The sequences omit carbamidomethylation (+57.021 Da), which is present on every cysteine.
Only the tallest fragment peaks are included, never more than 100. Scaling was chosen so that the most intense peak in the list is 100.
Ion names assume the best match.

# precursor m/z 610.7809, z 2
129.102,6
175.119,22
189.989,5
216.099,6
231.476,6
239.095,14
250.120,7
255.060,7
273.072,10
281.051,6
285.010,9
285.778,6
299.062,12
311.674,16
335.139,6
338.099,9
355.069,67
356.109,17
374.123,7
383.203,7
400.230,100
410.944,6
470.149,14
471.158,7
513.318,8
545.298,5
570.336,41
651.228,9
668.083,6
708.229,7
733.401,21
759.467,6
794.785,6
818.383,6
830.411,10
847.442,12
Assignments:
175.119 y1
216.099 int TN
255.060 b2-H2O
273.072 b2
356.109 b3-H2O
374.123 b3
383.203 y3-NH3
400.230 y3
470.149 b4-H2O
513.318 y4
570.336 y5
651.228 b5
733.401 y6
830.411 y7-NH3
847.442 y7
Best match: [Formyl]-DETNYGIPQR [fairly confident, 90%]
Chemical formula: C51H77N15O20 | Calculated mass: 1219.5469 Da | Intensity explained: 57% | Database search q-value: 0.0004 | Protein match: Small ribosomal subunit protein RACK1 (Rack1, P68040) | Precursor neutral mass: 1219.547 Da

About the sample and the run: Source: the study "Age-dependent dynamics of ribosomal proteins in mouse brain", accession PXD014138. Origin (species): Mus musculus. Conditions of this sample: strain: CD-1 IGS. The protease used was trypsin. Note that the instrument was Orbitrap Fusion.